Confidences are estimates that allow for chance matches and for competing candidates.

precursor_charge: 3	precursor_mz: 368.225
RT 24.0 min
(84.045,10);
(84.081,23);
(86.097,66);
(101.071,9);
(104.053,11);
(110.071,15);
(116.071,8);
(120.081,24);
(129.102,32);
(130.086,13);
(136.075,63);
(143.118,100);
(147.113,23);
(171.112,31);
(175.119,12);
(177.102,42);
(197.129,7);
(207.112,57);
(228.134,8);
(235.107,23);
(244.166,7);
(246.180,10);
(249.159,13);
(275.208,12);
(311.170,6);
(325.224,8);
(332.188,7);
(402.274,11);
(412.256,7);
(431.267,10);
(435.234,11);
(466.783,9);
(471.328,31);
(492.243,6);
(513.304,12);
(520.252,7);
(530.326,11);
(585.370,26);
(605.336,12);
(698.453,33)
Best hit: AVAYINPVKK
ID confidence: 99%
PTMs: none; Elemental formula: C52H87N13O13; Theoretical neutral mass: 1101.6546 Da; Bond coverage: 7 of 9; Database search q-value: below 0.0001; Precursor neutral mass: 1101.653 Da
Peak annotations: 147.113 = y1 +K; 275.208 = y2 +K; 471.328 = y4 +PV; 585.370 = y5 +N; 698.453 = y6 +I; 431.267 = y7^2 +Y; 466.783 = y8^2 +A; 171.112 = b2 +AV; 129.102 = y1-H2O; 130.086 = y1-NH3; 143.118 = a2; 197.129 = internal-PV; 207.112 = internal-AY-CO; 228.134 = internal-IN; 235.107 = internal-AY; 311.170 = internal-NPV; 325.224 = internal-PVK; 84.081 = K-NH3 immonium; 86.097 = L/I immonium; 136.075 = Y immonium

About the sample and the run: Source species: Maribacter sp. MAR_2009_72. Conditions of this sample: strain: MAR_2009_72 (DSM 29384); material: cells; medium: HaHa_100V with 0.3 g/L casamino acids; treatment: galactose; dose: 2 g/L; time: harvest at OD600 0.25. The proteins underwent trypsin digestion. The instrument was Q Exactive HF, and the fragmentation method was HCD.